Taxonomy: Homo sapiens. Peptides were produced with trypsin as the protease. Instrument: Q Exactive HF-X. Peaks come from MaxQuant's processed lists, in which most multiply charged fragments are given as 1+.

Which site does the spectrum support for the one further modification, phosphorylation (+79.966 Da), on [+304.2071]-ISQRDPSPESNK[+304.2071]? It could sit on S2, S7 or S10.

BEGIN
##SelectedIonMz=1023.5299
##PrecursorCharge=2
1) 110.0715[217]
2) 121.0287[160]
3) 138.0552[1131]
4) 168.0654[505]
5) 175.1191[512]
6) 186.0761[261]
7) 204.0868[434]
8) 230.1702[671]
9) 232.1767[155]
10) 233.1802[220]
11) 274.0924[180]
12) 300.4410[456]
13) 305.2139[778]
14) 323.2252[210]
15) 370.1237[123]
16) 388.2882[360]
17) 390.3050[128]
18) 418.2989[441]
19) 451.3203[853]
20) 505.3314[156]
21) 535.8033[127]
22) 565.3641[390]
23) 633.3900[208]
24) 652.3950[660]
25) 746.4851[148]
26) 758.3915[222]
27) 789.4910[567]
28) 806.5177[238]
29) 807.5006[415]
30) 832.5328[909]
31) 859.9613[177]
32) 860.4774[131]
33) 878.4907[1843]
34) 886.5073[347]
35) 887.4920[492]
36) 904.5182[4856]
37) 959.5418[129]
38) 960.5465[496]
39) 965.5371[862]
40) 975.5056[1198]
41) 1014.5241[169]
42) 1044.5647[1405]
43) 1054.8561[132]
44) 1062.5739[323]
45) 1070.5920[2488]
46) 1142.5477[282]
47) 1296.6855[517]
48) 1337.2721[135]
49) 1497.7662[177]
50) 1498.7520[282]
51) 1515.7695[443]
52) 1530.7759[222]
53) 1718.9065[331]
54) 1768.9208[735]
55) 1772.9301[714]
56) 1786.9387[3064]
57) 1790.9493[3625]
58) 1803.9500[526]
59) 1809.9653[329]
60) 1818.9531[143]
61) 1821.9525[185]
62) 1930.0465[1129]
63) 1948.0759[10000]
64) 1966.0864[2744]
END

Site assignment: S7 ([+304.2071]-ISQRDPS[+79.9663]PESNK[+304.2071]). Take y3 at 652.3950 and y5 at 878.4907: this evidence fits S7 and not S10. A modification at S7 accounts for b4 at 789.4910, b5 at 904.5182 and y7 at 1142.5477, whereas one at S2 does not.

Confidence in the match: very strong
Matched peaks: 305.2139 cleaved tag, 390.3050 a1, 418.2989 b1, 451.3203 y1, 505.3314 b2, 535.8033 b7-H3PO4++, 565.3641 y2, 633.3900 b3, 652.3950 y3, 789.4910 b4, 860.4774 y5-H2O, 878.4907 y5, 886.5073 b5-H2O, 887.4920 b5-NH3, 904.5182 b5, 1014.5241 precursor-H2O++, 1044.5647 y7-H3PO4, 1070.5920 b7-H3PO4, 1142.5477 y7, 1296.6855 b9-H3PO4, 1497.7662 b11-H3PO4, 1530.7759 y11-H3PO4